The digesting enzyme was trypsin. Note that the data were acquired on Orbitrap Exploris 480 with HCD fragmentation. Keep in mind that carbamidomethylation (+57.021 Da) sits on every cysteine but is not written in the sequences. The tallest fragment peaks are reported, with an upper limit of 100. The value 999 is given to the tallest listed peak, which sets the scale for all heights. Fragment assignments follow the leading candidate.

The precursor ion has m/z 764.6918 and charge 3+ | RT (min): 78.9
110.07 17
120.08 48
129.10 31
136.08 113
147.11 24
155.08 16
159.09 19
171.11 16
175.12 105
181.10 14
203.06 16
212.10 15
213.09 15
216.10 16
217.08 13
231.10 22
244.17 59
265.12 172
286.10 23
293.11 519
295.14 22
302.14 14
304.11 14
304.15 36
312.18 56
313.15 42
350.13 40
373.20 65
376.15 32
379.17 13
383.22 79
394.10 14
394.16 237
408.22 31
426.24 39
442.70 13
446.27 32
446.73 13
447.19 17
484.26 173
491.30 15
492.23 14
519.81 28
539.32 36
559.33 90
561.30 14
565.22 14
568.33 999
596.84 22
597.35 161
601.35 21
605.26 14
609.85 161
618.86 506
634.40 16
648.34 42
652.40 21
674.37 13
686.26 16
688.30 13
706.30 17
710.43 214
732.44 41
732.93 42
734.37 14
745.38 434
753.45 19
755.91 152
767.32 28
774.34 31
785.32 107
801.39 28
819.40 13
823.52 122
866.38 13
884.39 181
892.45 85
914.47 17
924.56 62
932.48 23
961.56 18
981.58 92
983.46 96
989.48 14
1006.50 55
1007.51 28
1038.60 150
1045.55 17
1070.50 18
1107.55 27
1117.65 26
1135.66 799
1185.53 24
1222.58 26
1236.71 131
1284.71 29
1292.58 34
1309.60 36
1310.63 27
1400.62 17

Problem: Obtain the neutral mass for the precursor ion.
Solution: Take the m/z, subtract 1.00728, multiply what remains by 3, and you get 2291.054 Da.

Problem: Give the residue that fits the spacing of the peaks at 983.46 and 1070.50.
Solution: Gap: 87.04 | Match: serine (S) | Residue mass: 87.03

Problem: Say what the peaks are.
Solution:
  175.12 y1 +R
  446.27 y4 +SIA
  561.30 y5 +D
  648.34 y6 +S
  745.38 y7 +P
  373.20 y7^2
  892.45 y8 +F
  446.73 y8^2
  1006.50 y9 +N
  1107.55 y10 +T
  1222.58 y11 +D
  1309.60 y12 +S
  293.11 b6^2
  686.26 b7 +T
  785.32 b8 +V
  884.39 b9 +V
  442.70 b9^2
  983.46 b10 +V
  492.23 b10^2
  1070.50 b11 +S
  1185.53 b12 +D
  1400.62 b14 +TN
  774.34 b15^2 +F
  866.38 b17^2 +PS
  989.48 y9-17
  1292.58 y12-17
  767.32 b8-18
  302.14 int. VSD
  447.19 int. FPSD
  110.07 imm H
  120.08 imm F

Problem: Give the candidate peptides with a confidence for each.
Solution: SMGHGDTVVVSDTNFPSDSIAR, 99%

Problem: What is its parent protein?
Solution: Fucose binding protein (RL2746, Q1MFN9, Rhizobium johnstonii), residues 19 to 40; the same sequence is also encoded elsewhere (other genes: 9).